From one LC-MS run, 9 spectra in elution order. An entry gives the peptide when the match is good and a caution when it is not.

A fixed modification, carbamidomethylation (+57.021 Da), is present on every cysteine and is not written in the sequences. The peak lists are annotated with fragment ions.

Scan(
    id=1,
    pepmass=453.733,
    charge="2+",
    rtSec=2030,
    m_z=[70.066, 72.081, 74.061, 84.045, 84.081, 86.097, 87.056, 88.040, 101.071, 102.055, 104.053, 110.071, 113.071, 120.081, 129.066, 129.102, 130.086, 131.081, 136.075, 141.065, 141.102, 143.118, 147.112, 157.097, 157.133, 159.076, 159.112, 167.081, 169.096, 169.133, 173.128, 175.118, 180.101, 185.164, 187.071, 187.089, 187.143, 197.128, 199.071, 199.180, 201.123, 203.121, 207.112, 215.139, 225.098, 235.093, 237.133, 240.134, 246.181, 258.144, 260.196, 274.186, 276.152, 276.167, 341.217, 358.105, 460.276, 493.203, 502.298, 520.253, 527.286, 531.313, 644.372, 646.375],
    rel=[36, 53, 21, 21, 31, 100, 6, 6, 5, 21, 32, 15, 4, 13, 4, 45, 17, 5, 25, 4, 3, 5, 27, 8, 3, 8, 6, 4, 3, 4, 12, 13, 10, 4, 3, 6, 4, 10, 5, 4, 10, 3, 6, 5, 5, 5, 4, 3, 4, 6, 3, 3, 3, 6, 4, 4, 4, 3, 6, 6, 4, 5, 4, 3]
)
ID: no reliable match

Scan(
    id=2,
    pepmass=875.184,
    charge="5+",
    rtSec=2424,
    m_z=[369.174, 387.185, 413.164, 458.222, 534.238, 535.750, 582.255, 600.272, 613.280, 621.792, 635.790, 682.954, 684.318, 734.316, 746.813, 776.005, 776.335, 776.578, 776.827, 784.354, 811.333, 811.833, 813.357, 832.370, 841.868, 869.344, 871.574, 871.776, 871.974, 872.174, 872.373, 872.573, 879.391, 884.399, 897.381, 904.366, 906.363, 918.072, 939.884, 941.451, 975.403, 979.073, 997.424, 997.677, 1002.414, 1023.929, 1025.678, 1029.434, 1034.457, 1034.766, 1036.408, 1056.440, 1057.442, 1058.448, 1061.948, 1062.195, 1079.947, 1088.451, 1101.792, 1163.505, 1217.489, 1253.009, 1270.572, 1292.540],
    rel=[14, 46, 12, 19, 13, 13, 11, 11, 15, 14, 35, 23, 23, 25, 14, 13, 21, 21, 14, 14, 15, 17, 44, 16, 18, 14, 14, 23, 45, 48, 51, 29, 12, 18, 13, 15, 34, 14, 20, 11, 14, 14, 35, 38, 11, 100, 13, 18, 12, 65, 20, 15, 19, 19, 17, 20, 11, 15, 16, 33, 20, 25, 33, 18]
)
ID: no reliable match

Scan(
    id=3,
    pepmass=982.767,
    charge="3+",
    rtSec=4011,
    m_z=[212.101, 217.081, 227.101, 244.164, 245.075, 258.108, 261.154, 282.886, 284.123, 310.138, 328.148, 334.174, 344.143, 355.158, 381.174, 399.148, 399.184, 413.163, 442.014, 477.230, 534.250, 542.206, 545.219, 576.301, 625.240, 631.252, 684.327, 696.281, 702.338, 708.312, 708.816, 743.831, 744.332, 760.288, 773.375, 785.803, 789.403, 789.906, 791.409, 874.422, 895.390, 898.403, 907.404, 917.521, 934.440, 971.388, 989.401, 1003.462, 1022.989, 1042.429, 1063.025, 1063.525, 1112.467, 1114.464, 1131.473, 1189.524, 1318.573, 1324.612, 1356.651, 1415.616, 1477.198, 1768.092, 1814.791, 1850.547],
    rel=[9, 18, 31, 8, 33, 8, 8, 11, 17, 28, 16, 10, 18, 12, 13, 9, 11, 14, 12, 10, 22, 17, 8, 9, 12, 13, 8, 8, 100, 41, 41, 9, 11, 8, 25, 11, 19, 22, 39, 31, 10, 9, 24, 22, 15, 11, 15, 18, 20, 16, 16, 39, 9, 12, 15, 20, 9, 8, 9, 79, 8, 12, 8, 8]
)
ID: no confident match

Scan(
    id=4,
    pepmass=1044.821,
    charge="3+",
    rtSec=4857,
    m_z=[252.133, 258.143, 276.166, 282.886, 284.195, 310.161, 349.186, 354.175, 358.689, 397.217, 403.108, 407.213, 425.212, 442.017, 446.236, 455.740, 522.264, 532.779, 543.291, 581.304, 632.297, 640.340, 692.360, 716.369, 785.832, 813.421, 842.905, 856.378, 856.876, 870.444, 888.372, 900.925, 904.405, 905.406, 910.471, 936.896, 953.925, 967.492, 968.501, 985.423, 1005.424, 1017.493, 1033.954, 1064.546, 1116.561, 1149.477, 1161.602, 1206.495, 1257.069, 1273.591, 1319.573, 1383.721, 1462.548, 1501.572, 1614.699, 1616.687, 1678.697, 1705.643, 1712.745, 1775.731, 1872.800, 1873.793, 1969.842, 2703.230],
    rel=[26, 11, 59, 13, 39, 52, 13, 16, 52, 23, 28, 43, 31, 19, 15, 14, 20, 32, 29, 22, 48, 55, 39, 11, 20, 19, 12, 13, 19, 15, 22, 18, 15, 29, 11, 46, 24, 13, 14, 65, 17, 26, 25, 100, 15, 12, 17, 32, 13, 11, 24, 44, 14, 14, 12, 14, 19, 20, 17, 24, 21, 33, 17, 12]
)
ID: unknown

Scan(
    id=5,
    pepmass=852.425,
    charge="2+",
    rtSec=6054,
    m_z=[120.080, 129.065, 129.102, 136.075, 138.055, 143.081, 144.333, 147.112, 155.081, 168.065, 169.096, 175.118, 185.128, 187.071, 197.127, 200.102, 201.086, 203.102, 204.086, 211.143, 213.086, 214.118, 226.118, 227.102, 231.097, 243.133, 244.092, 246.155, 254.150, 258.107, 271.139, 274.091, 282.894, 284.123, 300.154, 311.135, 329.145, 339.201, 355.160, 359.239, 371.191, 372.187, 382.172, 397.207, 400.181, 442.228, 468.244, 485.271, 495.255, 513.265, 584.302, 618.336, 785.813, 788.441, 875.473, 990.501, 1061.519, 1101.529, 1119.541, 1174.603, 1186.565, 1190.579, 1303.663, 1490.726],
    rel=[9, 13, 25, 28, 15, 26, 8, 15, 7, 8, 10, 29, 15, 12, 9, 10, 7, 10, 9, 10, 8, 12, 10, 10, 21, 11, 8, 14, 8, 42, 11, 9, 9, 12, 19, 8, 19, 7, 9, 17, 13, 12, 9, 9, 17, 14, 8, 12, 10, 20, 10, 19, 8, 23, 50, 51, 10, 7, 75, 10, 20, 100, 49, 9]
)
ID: no peptide assigned

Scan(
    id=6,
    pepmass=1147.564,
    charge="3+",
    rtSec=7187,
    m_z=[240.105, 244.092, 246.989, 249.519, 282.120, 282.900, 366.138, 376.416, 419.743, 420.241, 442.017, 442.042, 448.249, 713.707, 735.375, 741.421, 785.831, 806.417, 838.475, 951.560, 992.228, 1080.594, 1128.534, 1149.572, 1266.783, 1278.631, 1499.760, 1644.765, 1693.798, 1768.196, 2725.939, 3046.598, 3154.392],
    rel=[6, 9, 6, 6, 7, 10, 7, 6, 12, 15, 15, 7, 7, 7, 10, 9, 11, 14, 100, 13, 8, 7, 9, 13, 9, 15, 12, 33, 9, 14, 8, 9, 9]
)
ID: unidentified

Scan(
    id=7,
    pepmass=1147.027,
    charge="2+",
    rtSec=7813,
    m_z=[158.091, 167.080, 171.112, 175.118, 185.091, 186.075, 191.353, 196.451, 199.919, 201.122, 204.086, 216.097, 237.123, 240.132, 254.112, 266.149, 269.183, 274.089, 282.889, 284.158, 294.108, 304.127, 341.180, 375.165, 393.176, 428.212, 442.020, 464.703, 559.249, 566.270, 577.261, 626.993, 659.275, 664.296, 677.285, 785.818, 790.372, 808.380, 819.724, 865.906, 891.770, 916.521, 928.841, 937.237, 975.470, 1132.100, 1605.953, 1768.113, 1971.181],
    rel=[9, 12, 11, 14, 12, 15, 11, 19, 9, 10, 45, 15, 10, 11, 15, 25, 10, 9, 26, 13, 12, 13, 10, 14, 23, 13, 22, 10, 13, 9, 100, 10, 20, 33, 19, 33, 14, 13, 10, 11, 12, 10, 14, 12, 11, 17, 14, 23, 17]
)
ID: unidentified

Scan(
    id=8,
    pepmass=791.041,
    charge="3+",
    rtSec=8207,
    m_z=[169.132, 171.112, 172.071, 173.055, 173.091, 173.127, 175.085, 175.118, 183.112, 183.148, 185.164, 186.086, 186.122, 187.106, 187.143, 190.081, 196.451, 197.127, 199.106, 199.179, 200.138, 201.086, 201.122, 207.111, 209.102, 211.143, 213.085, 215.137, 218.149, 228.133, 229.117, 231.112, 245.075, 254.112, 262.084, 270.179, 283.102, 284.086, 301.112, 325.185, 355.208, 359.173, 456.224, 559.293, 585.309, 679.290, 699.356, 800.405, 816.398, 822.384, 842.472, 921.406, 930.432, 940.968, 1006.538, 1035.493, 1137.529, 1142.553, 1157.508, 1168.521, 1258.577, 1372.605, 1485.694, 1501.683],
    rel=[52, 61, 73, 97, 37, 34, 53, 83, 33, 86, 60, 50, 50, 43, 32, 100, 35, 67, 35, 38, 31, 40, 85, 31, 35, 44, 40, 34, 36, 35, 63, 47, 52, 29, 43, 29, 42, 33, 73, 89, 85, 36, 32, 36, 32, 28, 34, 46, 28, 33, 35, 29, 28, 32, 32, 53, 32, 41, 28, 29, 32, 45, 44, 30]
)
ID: unidentified

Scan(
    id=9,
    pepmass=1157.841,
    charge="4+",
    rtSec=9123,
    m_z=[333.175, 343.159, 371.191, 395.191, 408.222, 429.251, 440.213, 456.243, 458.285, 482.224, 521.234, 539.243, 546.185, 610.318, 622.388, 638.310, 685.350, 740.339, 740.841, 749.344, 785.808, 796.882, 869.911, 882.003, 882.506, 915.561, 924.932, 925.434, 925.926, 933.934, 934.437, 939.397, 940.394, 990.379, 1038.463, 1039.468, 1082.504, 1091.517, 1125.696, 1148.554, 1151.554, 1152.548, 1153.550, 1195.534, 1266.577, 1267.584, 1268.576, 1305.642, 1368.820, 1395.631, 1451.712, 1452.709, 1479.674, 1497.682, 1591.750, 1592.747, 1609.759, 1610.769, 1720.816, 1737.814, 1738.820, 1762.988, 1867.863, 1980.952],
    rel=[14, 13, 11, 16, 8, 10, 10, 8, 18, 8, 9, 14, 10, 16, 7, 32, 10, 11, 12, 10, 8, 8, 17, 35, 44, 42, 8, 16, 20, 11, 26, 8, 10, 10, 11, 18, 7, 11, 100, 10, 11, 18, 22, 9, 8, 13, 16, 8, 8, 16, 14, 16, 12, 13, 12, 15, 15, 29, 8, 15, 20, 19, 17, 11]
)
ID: unassigned

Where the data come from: Biological source: Sparus aurata. Conditions of this sample: material: skin mucus; treatment: hypoxia. The peptides result from digestion with trypsin. Source instrument: Q Exactive.